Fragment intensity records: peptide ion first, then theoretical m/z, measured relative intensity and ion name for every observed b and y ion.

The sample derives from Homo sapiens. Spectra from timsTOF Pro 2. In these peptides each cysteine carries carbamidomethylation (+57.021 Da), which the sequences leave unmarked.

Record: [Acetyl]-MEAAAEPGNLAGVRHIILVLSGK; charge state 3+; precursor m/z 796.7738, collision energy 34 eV
291.166 46 y3
303.101 100 b2
374.138 71 b3
404.250 43 y4
445.175 85 b4
516.212 68 b5
616.403 22 y6
645.255 36 b6
646.414 26 y12 2+
705.346 54 b14 2+
738.475 32 y14 2+
795.496 30 y15 2+
824.007 30 y16 2+
872.533 73 y17 2+
937.055 59 y18 2+
972.573 59 y19 2+
1008.092 49 y20 2+
1043.610 32 y21 2+
1049.578 39 b20 2+

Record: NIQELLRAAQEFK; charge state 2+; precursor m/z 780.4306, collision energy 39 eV
294.181 83 y2
356.193 22 b3
423.224 43 y3
485.235 70 b4
551.282 100 y4
598.320 30 b5
622.320 32 y5
693.357 37 y6
711.404 48 b6
849.458 33 y7
867.505 21 b7
938.542 26 b8
962.542 55 y8
1009.579 28 b9
1075.626 26 y9
1137.637 43 b10
1204.668 26 y10
1266.680 55 b11
1332.727 13 y11
1413.749 31 b12

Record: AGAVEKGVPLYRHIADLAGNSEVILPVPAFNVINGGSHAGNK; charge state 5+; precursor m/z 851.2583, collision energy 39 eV
428.214 26 b5
526.273 75 y5
613.305 63 y6
621.354 57 b12 2+
727.348 26 y8
741.876 78 y15 2+
746.425 67 b14 2+
781.944 64 b15 2+
791.410 79 y16 2+
839.457 87 b16 2+
839.937 81 y17 2+
841.391 42 y9
895.999 38 b17 2+
896.479 69 y18 2+
922.536 6 b10
931.518 63 b18 2+
953.021 70 y19 2+
954.475 13 y10
960.029 7 b19 2+
1017.050 86 b20 2+
1053.544 62 y11
1125.087 56 b22 2+
1167.587 49 y12
1167.614 100 y23 2+
1174.621 56 b23 2+
1231.164 16 b24 2+
1231.643 55 y25 2+
1287.706 52 b25 2+
1288.185 80 y26 2+
1581.813 49 y16

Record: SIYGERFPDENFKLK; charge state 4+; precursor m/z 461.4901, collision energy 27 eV
260.197 54 y2
325.205 64 y5 2+
388.292 58 y3
389.727 71 y6 2+
535.360 59 y4
649.403 43 y5
711.872 52 y11 2+
740.383 100 y12 2+
778.446 26 y6
821.915 67 y13 2+
893.473 45 y7
990.525 40 y8
1065.500 41 b9

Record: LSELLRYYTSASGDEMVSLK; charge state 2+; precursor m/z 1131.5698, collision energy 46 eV
347.229 49 y3
706.380 100 y6
712.435 61 b6
965.461 47 y9
1123.530 43 y11
1224.578 45 y12

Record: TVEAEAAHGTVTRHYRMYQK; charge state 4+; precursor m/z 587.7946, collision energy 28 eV
330.166 98 b3
533.762 100 b11 2+
569.275 81 y4
691.362 51 y10 2+
741.885 70 y11 2+
770.396 76 y12 2+
874.444 57 y14 2+

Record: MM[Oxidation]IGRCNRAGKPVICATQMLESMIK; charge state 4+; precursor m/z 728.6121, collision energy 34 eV
260.197 53 y2
478.269 46 y4
582.265 78 b10 2+
607.312 21 y5
646.313 19 b11 2+
656.309 36 y11 2+
720.396 43 y6
744.373 45 b13 2+
800.915 43 b14 2+
851.437 100 y7
880.931 56 b15 2+
916.449 27 b16 2+
938.988 37 y17 2+
966.973 49 b17 2+
979.495 31 y8
1080.543 12 y9
1151.580 8 y10
1311.611 18 y11
1326.622 27 b23 2+

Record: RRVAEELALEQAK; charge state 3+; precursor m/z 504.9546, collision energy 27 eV
218.150 27 y2
306.682 33 b5 2+
386.732 48 y7 2+
427.746 31 b7 2+
463.264 62 b8 2+
475.251 18 y4
519.806 100 b9 2+
584.328 91 b10 2+
588.335 29 y5
648.357 64 b11 2+
659.372 13 y6
683.875 75 b12 2+
741.400 34 b6
772.456 13 y7
854.484 18 b7
925.521 14 b8
1038.605 11 b9
1101.579 16 y10

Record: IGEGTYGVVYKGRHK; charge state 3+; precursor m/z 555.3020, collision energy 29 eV
300.155 19 b3
394.730 28 y6 2+
493.798 35 y8 2+
497.294 12 y4
522.309 20 y9 2+
603.841 16 y10 2+
625.389 11 y5
654.365 14 y11 2+
682.875 43 y12 2+
690.867 18 b13 2+
747.397 33 y13 2+
759.397 15 b14 2+
775.907 100 y14 2+
777.378 11 b8
788.453 23 y6
887.521 27 y7
986.589 18 y8
1039.510 11 b10
1043.611 15 y9
1206.674 12 y10

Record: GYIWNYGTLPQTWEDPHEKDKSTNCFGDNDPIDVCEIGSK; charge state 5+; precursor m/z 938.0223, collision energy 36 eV
221.092 40 b2
291.166 25 y3
334.176 41 b3
396.700 46 y7 2+
404.250 41 y4
454.213 37 y8 2+
520.255 52 b4
533.293 39 y5
559.282 80 y10 2+
616.795 48 y11 2+
634.298 36 b5
693.324 38 y6
792.392 38 y7
797.362 18 b6
854.383 17 b7
907.419 100 y8
913.390 46 y16 2+
955.431 53 b8
1020.503 26 y9
1068.515 15 b9
1117.556 18 y10
1158.540 32 b19 2+
1394.674 19 b12
1518.674 21 y14

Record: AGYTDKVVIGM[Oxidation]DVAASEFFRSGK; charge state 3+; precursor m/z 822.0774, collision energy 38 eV
447.267 89 y4
479.243 74 y8 2+
550.280 57 y10 2+
594.336 36 y5
657.328 61 y12 2+
683.340 55 b13 2+
741.404 36 y6
815.898 97 y15 2+
834.436 53 b8
865.433 49 y16 2+
870.447 43 y7
914.967 47 y17 2+
947.520 63 b9
957.479 100 y8
1004.541 76 b10
1028.516 41 y9
1087.533 44 b20 2+
1099.553 39 y10
1151.577 29 b11
1198.621 36 y11
1266.604 57 b12
1517.705 6 y14

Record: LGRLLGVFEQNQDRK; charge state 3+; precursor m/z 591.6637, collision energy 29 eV
459.225 92 y7 2+
493.295 6 b9 2+
532.760 7 y8 2+
546.299 32 y4
610.404 64 b6
660.342 59 y5
709.472 62 b7
723.889 72 y12 2+
735.889 100 b13 2+
788.401 71 y6
813.939 60 b14 2+
856.540 36 b8
917.444 41 y7
985.583 42 b9
1064.512 61 y8
1113.641 37 b10